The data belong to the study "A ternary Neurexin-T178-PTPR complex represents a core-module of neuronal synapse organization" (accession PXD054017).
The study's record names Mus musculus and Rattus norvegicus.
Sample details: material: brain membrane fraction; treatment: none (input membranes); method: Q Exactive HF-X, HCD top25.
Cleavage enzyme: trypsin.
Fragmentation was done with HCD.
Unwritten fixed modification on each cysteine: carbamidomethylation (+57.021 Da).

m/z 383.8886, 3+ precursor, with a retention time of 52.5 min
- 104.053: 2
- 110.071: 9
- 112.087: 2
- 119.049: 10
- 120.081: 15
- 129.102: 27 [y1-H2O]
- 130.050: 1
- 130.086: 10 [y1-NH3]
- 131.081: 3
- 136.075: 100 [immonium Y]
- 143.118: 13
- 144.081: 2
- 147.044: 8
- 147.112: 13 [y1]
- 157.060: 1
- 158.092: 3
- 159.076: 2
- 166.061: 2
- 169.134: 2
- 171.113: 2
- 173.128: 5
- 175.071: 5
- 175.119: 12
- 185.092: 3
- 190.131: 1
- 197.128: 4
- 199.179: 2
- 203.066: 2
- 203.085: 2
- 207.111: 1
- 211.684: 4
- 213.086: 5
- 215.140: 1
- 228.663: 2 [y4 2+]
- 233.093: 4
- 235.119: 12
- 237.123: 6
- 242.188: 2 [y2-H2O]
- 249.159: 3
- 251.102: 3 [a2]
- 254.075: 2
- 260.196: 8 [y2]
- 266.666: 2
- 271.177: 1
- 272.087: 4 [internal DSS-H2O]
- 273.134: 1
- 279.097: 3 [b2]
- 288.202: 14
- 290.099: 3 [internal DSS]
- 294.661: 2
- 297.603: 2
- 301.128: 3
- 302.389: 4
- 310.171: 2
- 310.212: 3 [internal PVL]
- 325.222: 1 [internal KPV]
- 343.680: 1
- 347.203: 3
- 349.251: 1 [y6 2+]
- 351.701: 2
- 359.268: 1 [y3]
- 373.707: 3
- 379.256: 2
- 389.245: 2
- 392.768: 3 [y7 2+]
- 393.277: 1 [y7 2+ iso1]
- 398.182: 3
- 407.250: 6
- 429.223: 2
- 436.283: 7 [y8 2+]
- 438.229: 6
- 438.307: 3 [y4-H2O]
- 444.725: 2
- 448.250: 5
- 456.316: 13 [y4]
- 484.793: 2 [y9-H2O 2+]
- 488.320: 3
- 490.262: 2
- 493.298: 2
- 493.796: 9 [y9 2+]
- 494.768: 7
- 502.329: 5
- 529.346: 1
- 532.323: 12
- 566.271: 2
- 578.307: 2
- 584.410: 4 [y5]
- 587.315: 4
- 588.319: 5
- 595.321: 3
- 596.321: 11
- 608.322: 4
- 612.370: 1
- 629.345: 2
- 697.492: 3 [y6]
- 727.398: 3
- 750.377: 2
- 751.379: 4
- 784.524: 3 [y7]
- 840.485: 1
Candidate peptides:
1. YDSSLKPVLK	0.99
Precursor mass error: -0.1 ppm
Explained intensity: 43%
Cleavages seen: 9 of 9
Order taken from the database: none